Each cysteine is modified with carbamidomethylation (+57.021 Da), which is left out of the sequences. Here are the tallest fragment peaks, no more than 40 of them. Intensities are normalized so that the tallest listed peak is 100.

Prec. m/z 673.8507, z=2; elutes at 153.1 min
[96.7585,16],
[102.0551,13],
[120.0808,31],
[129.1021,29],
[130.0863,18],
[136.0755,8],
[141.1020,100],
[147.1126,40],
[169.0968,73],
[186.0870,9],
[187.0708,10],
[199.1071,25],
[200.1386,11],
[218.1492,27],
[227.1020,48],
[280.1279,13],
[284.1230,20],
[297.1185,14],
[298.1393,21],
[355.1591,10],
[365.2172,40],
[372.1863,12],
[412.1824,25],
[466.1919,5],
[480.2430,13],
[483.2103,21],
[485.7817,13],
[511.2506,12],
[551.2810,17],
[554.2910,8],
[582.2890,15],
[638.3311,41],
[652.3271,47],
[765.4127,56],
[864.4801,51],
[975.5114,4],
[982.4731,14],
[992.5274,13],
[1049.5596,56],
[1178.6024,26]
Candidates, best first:
1) APEGQVITADFAK (confidence 0.99)
PTMs: none; Elemental formula: C60H95N15O20; Calculated monoisotopic mass: 1345.6878 Da; Error: -0.7 ppm; Bond coverage: 12 of 12; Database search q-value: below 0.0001; From protein: Sarcosine dehydrogenase, mitochondrial (TRIADDRAFT_53512, B3RPF1); Position in protein: 936-948; Neutral mass: 1345.687 Da; Order not shown by the fragments: none
Assignments: 102.0551: immonium E, 120.0808: immonium F, 129.1021: y1-H2O, 130.0863: y1-NH3, 141.1020: a2, 147.1126: y1, 169.0968: b2, 186.0870: int(GQ), 187.0708: int(EG), 199.1071: int(PE-CO), 200.1386: y2-H2O, 218.1492: y2, 227.1020: int(PE), 280.1279: b3-H2O, 284.1230: int(PEG), 298.1393: b3, 355.1591: b4, 365.2172: y3, 412.1824: int(PEGQ), 466.1919: b5-NH3, 480.2430: y4, 511.2506: int(PEGQV), 551.2810: y5, 554.2910: a6, 582.2890: b6, 638.3311: y12++, 652.3271: y6, 765.4127: y7, 864.4801: y8, 975.5114: y9-NH3, 982.4731: b10, 1049.5596: y10, 1178.6024: y11

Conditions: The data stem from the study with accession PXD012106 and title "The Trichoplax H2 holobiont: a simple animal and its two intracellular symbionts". Source organism: Trichoplax sp. H2. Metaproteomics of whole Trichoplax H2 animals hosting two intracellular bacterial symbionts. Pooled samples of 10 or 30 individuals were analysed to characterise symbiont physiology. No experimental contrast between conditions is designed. Recorded for this sample: material: whole animals. The digesting enzyme was trypsin. Spectra were acquired by HCD fragmentation; the instrument was Q Exactive.